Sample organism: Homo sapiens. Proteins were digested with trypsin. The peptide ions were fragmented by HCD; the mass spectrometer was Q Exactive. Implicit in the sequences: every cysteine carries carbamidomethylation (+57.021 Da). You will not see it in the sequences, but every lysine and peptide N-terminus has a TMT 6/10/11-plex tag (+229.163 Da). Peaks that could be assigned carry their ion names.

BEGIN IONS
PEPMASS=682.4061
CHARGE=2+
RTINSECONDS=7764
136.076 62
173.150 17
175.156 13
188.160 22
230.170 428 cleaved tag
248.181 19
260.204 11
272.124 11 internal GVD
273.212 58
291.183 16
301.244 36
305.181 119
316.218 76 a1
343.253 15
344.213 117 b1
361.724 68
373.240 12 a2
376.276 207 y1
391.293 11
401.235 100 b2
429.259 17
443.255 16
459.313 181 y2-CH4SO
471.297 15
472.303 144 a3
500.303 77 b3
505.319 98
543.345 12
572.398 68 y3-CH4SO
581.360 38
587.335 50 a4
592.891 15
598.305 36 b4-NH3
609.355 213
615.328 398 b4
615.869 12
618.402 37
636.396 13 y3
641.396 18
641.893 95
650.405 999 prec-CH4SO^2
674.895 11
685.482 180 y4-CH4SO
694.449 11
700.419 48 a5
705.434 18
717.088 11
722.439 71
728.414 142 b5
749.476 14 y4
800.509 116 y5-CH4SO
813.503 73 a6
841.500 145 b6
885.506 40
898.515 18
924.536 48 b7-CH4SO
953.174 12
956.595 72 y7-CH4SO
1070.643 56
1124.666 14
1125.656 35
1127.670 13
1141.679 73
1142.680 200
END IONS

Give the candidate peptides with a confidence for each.
- NGVDLLM[Oxidation]K (high)

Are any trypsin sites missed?
No missed sites.

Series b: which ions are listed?
b1, b2, b3, b4, b5 and b6.

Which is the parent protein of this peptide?
Actin-related protein 2/3 complex subunit 5-like protein (ARPC5L, Q9BPX5), residues 103 to 110 (not unique: other genes encoding it, 1).